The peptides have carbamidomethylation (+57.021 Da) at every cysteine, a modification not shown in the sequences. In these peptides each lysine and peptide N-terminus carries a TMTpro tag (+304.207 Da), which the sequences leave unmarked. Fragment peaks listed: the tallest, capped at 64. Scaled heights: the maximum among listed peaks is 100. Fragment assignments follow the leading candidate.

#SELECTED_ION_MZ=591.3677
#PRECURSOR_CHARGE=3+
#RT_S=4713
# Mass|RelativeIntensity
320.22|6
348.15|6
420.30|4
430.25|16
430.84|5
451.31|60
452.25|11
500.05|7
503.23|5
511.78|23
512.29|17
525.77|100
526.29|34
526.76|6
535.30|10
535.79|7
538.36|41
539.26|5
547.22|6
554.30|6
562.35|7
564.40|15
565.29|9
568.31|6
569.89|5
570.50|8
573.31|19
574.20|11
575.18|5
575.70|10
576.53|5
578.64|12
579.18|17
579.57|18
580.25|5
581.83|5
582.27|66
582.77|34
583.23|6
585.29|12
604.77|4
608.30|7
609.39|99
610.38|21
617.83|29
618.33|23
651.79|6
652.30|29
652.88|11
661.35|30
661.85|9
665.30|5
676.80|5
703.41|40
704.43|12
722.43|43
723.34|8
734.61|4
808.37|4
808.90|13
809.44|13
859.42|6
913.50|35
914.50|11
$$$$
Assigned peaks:
525.77	b7^2
609.39	y3
582.27	b8^2
451.31	y1
722.43	y4
538.36	y2
703.41	b4
913.50	b6
661.35	b10^2
617.83	b9^2
610.38	y3+i
573.31	b8-H2O^2 or b3-NH3
430.25	y5^2
914.50	b6+i
452.25	y1+i
535.30	y7^2
723.34	y4+i
562.35	a3
859.42	y5
539.26	y2+i
420.30	b1
Plausible peptides:
* DGLLPLHIASK [99%]
Share of listed intensity explained: 59% | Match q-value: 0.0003 | Protein match: Ankyrin repeat and SOCS box protein 2 (ASB2, Q96Q27) | Position in protein: 336-346 | Taxon: Homo sapiens | Residues whose order the peaks leave open: G2-L4, P5-L6

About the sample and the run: Organism(s): Homo sapiens. Recorded for this sample: strain: Ramos; material: cells; extract: streptavidin enrichment of probe-labelled proteins (protein-directed ABPP); method: TMT multiplex, MS3, Orbitrap; multiplexed conditions: DMSO or competitors FWG-1A, FWG-1B, FWG-2A, FWG-2B (50 µM, 3 h) followed by alkyne probes FWG-3A, FWG-3B, FWG-4A, FWG-4B (10 µM, 1 h); fraction: 09. Digest: trypsin. Frag. method: CID. MS2 resolution: low (0.5 m/z tolerance).